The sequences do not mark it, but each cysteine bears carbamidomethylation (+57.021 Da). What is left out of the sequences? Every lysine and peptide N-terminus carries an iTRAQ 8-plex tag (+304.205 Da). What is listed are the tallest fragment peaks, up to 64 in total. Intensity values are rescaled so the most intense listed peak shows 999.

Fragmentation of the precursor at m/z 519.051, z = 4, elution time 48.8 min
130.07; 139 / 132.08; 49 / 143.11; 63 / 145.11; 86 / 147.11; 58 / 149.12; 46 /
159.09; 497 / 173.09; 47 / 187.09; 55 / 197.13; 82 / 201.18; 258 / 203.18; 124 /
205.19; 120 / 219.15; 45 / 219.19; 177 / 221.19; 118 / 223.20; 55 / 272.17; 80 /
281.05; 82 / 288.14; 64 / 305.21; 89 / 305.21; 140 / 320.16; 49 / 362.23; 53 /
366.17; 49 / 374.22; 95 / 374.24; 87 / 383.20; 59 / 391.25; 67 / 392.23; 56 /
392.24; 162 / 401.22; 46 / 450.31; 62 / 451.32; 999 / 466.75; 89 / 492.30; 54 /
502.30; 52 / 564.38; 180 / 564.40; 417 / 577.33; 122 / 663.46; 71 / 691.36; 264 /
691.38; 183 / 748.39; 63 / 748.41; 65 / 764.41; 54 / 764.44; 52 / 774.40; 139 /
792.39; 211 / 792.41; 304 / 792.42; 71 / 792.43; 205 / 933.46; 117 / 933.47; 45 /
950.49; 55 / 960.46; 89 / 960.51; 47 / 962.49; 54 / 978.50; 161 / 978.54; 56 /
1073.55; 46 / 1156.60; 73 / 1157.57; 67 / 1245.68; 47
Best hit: SQGNTWLTAFVLK
Confidence: near certain
Next best: none
Mods: only the fixed ones | Elemental formula: C82[13C]14H153N23[15N]2O25 | Calculated mass: 2072.1880 Da | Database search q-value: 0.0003 | Protein: Pregnancy zone protein-like (PZP, A0ABI7YCX2) | Protein positions: 1042-1054 | Taxon: Felis catus
Ion assignments:
m/z 451.32: y1
m/z 159.09: imm W
m/z 564.40: y2
m/z 392.24: b1
m/z 978.50: b6
m/z 774.40: b5-H2O
m/z 577.33: b3
m/z 792.42: b5
m/z 502.30: b2-H2O
m/z 320.16: int TAF
m/z 401.22: int TWL

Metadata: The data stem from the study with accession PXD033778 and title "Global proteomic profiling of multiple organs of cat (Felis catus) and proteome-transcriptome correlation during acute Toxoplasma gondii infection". Sample organism: Felis catus. Conditions of this sample: time: 7 days post-infection. The digesting enzyme was trypsin. Acquisition instrument: TripleTOF 5600.